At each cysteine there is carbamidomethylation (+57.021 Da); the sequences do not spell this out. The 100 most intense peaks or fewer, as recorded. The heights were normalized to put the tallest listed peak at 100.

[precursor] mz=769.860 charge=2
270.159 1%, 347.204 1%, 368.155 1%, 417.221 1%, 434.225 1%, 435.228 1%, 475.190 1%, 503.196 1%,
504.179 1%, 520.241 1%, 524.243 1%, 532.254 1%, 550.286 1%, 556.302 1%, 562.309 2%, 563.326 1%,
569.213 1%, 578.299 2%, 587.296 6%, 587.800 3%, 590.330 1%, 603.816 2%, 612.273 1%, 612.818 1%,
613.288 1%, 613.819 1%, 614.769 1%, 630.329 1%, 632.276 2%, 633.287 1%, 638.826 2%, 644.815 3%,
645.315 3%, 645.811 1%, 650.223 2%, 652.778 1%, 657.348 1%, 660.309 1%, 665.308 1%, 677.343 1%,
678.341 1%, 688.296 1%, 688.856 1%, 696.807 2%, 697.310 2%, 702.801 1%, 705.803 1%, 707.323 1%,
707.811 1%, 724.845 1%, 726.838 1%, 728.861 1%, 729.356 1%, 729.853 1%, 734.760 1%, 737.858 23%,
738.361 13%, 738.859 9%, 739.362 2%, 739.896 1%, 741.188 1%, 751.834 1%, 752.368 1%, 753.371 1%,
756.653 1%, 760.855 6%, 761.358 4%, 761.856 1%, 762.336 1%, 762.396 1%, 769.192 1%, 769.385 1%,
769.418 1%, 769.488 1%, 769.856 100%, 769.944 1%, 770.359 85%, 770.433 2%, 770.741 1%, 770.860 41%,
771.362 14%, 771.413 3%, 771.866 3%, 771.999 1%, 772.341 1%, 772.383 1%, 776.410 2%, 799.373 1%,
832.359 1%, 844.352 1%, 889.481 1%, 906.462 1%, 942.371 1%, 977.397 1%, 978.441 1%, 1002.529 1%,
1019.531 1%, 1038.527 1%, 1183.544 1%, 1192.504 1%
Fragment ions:
m/z 434.23: y4
m/z 562.31: y5 +K
m/z 677.34: y6 +D
m/z 776.41: y7 +V
m/z 889.48: y8 +L
m/z 587.30: y10²⁺ +HM(ox)
m/z 644.82: y11²⁺ +D
m/z 503.20: b4
m/z 650.22: b5 +M(ox)
m/z 977.40: b8 +LVD
m/z 1192.50: b10 +KS
m/z 632.28: b11²⁺ +A
m/z 696.81: b12²⁺ +E
m/z 660.31: y6-NH3
m/z 578.30: y10-H2O²⁺
m/z 612.82: y11-CH4SO²⁺
m/z 844.35: b7-H2O
m/z 688.30: b12-NH3²⁺
m/z 475.19: a4
m/z 737.86: precursor-CH4SO²⁺
m/z 760.86: precursor-H2O²⁺
m/z 769.86: precursor²⁺
m/z 435.23: y4 isotope
m/z 587.80: y10²⁺ isotope
m/z 645.32: y11²⁺ isotope
m/z 645.81: y11²⁺ 2nd isotope
m/z 697.31: b12²⁺ isotope
m/z 738.36: precursor-CH4SO²⁺ isotope
m/z 738.86: precursor-CH4SO²⁺ 2nd isotope
m/z 739.36: precursor-CH4SO²⁺ 3rd isotope
m/z 761.36: precursor-H2O²⁺ isotope
m/z 761.86: precursor-H2O²⁺ 2nd isotope
m/z 770.36: precursor²⁺ isotope
m/z 770.86: precursor²⁺ 2nd isotope
m/z 771.36: precursor²⁺ 3rd isotope
Possible peptides: {"SYDHM(ox)LVDKSAEK": "almost certain"}
Molecular formula: C65H103N17O24S
Calculated monoisotopic mass: 1537.7083 Da
Share of listed intensity explained: 86%
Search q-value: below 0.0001
Precursor neutral mass: 1537.705 Da
Order not fixed by the main ion series: S1-Y2

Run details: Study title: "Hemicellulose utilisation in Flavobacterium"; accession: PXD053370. This one is from Flavobacterium sp. F52. Experimental condition: material: whole cells; medium: minimal A medium with glucose. Protease used: trypsin. The instrument in this experiment was Orbitrap Fusion.